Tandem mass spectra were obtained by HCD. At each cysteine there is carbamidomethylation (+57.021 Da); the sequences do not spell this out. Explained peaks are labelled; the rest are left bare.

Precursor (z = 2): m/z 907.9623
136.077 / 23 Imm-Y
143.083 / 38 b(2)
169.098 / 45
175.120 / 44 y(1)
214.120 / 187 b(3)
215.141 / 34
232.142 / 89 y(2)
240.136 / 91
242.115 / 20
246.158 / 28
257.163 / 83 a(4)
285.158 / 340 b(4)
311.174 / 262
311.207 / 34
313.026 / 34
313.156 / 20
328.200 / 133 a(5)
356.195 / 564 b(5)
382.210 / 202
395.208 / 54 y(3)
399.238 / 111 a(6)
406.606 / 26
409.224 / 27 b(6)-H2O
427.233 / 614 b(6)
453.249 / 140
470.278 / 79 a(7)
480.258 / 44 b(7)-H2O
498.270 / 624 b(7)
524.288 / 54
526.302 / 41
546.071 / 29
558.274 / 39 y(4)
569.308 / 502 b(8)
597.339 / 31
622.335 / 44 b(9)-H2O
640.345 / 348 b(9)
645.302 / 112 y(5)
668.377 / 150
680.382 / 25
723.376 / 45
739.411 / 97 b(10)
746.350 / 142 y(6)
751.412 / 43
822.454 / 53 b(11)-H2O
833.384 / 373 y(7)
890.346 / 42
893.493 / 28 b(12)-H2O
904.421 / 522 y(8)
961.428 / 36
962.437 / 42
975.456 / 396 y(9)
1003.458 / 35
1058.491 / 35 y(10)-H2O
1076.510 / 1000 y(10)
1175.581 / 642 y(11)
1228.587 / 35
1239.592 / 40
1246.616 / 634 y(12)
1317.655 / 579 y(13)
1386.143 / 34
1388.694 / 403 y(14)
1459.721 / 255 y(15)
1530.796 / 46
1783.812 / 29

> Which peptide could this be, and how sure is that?
AAAAAAAAAVTAASTSYYGR
Chance of being right: 0.99

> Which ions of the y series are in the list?
y1, y2, y3, y4, y5, y6, y7, y8, y9, y10, y11, y12, y13, y14 and y15.

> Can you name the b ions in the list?
b2, b3, b4, b5, b6, b7, b8, b9 and b10.

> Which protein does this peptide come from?
RNA-binding protein 4 (RBM4, Q9BWF3), residues 287 to 306.

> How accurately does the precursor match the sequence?
The mass error is +7.8 ppm, as the calculated m/z is 907.9552.